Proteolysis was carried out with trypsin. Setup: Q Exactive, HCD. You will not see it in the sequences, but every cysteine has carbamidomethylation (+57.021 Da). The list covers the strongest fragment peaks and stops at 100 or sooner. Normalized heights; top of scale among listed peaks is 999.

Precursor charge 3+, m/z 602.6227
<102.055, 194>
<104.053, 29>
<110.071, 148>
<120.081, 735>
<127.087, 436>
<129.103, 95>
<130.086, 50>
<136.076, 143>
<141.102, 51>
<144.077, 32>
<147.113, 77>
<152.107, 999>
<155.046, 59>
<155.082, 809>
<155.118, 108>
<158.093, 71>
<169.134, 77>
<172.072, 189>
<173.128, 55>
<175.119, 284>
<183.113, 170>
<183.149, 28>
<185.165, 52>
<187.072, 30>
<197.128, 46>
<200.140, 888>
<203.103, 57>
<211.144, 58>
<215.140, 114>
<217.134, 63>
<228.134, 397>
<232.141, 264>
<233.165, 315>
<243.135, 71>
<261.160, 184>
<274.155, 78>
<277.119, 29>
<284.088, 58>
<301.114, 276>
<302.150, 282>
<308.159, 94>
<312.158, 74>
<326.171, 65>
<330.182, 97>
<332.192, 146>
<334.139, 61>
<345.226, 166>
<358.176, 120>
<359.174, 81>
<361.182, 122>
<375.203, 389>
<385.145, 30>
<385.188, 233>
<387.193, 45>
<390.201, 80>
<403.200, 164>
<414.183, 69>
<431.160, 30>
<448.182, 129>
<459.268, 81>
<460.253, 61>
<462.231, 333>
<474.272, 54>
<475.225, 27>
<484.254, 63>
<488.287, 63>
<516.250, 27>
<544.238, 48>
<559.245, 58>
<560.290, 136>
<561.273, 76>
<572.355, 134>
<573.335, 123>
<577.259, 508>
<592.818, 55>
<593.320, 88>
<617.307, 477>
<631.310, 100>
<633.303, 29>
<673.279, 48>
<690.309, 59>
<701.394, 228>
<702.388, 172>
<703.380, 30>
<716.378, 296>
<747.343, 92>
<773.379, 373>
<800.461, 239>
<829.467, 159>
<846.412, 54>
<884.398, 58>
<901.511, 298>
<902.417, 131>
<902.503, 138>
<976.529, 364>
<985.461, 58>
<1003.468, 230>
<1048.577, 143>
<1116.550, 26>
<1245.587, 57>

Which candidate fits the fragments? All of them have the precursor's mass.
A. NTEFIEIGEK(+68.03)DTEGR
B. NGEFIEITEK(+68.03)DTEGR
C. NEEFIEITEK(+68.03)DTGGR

B

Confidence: high, 99%
Ions assigned:
imm(F) 120.081
y5 577.259
y6 773.379
y4 462.231
y1 175.119
b3 301.114
y2 232.141
y8 1003.468
imm(E) 102.055
b2 172.072
y7 902.417
b4 448.182
y3 361.182
internal-EFI 390.201
y1-NH3 158.093
internal-GEF 334.139
b6 690.309
b2-NH3 155.046
y5-H2O 559.245
b3-NH3 284.088
y8-H2O 985.461
y10 1245.587
y14²⁺ 846.412
b6-NH3 673.279
b5-NH3 544.238
y6²⁺ 387.193
a2 144.077
b4-NH3 431.160
y9 1116.550
Likely co-fragmented peptide: NIFLVGPMGAGK, charge 2, m/z 602.33; its peaks: y1 147.113, b2 228.134, y4 332.192, b3 375.203, b4 488.287, y6 560.290, y7 617.307, y8 716.378, y10 976.529